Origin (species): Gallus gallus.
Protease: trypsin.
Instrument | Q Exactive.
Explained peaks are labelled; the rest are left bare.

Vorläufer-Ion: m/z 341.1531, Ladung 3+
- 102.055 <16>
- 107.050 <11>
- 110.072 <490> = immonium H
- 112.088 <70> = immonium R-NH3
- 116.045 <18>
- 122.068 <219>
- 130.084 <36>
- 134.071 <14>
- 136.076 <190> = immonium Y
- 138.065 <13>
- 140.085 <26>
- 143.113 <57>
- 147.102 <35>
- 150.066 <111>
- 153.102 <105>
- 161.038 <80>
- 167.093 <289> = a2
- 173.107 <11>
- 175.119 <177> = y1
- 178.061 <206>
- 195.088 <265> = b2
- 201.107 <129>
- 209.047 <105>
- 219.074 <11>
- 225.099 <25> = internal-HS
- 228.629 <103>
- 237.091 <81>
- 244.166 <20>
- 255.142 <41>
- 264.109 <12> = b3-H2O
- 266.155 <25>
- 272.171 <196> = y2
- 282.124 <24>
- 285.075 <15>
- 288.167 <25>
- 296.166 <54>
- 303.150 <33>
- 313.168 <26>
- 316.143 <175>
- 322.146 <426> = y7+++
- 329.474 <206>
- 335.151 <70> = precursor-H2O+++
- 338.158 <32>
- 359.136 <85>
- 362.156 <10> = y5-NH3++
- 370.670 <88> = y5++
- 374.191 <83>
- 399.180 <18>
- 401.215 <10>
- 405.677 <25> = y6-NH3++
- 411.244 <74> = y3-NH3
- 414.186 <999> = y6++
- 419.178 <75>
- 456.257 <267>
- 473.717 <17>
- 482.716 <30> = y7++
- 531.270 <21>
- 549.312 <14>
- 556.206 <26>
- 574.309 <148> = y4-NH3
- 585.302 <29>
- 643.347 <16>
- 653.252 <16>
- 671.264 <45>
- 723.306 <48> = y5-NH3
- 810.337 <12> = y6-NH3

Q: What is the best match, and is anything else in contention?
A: GHSC(mmts)YRPR
Confidence: 99%
Competing matches: nothing close